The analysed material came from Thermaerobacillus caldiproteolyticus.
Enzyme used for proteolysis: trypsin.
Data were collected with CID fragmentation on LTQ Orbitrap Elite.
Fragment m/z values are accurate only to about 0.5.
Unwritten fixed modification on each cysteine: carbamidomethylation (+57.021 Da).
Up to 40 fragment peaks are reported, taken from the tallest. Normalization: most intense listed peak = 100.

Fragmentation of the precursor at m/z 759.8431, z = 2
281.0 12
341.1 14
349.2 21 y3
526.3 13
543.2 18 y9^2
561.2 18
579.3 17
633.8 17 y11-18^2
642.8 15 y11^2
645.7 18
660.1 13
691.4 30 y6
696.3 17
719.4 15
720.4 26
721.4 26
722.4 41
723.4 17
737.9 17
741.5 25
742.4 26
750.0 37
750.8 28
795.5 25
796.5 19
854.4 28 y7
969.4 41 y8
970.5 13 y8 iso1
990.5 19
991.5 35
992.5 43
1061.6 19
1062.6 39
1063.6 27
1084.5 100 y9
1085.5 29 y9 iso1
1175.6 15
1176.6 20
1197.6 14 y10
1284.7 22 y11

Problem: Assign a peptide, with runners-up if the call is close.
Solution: {"FSSIDDYNDIAMK": 0.99}